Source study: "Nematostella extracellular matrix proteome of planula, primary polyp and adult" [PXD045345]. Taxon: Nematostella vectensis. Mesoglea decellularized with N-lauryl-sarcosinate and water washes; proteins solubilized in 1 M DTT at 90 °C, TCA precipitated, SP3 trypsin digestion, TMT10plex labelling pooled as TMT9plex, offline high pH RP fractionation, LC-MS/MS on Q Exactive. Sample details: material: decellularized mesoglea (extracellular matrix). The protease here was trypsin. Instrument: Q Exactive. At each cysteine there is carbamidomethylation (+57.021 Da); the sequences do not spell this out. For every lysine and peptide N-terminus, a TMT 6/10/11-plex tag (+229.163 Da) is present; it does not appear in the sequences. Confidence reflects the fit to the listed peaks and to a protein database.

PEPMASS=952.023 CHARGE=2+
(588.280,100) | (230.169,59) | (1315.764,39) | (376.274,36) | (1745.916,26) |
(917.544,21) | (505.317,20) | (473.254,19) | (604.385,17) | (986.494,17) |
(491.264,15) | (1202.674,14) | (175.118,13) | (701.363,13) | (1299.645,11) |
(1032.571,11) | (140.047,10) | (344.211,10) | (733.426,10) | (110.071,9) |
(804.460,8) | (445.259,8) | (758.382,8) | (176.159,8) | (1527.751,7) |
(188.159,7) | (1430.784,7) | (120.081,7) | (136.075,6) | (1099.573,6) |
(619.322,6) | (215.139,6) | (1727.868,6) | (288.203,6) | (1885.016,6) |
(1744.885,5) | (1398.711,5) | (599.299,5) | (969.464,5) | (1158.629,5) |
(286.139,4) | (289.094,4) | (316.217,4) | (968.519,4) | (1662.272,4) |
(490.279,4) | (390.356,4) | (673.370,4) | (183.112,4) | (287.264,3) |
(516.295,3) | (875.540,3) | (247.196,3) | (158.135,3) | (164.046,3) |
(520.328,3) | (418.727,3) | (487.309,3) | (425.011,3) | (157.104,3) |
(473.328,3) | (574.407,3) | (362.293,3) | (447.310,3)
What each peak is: 376.274 [y(1) +K]; 505.317 [y(2) +E]; 604.385 [y(3) +V]; 733.426 [y(4) +E]; 804.460 [y(5) +A]; 917.544 [y(6) +L]; 1032.571 [y(7) +D]; 1202.674 [y(9) +GI]; 1315.764 [y(10) +L]; 1430.784 [y(11) +N[Deamidated]]; 344.211 [b(1) +N]; 473.254 [b(2) +E]; 588.280 [b(3) +N[Deamidated]]; 701.363 [b(4) +L]; 758.382 [b(5) +G]; 986.494 [b(7) +ID]; 1099.573 [b(8) +L]; 1299.645 [b(10) +AE]; 1398.711 [b(11) +V]; 1527.751 [b(12) +E]; 487.309 [y(2)-H2O]; 969.464 [b(7)-NH3]; 316.217 [a(1)]; 445.259 [a(2)]; 673.370 [a(4)]; 286.139 [N[Deamidated]LG internal]; 230.169 [tag ion]
Peptide: NEN[Deamidated]LGIDLAEVEK
Assignment confidence: confident
Competing matches: none in contention
Modified residues: deamidation on N3 | Calculated monoisotopic mass: 1902.0352 Da | Intensity explained: 69% | Bond coverage: 12 of 12 | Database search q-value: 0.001 | Protein: Spectrin beta chain (NEMVEDRAFT_v1g165235, A7S1C0) | Position in protein: 2022-2034 | Order not shown by the fragments: none